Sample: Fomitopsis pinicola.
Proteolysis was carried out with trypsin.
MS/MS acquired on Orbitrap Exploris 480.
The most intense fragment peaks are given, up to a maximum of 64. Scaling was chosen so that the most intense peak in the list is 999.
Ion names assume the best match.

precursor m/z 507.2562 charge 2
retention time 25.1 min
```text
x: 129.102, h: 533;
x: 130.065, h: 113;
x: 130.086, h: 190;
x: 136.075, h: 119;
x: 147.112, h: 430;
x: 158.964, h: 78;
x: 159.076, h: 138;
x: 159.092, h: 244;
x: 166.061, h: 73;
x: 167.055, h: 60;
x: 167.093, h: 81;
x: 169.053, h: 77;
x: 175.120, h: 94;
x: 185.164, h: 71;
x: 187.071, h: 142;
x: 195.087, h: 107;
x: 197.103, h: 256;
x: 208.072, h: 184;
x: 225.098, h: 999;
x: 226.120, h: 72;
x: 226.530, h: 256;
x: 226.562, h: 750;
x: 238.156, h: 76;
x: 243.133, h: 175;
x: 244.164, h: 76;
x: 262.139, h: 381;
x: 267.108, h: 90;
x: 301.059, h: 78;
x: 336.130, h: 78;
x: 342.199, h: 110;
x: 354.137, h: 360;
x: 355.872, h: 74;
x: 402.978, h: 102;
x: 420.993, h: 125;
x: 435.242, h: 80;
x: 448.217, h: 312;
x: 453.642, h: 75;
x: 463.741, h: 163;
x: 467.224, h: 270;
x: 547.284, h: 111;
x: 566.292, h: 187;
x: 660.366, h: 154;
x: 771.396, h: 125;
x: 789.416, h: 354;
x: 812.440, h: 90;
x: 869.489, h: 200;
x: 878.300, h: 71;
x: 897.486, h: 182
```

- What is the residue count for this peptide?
  It has 8 residues.

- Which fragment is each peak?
  b2 (225.098) | y1-18 (129.102) | y1 (147.112) | y2 (262.139) | b3 (354.137) | y6 (789.416) | y3 (448.217) | b4 (467.224) | a2 (197.103) | W immonium (159.092) | y1-17 (130.086) | b5 (566.292) | internal-EL (243.133) | y7^2 (463.741) | y5 (660.366) | y6-18 (771.396) | y4 (547.284) | internal-ELV (342.199) | internal-HE (267.108) | b3-18 (336.130)

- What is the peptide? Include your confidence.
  {"SHELVWDK": 0.99}

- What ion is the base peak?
  You are looking at b2 at m/z 225.098, which corresponds to the first 2 residues (SH), charge 1+.

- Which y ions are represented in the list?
  y1, y2, y3, y4, y5, y6 and y7.

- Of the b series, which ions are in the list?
  b2, b3, b4 and b5.

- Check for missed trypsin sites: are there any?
  Count: 0.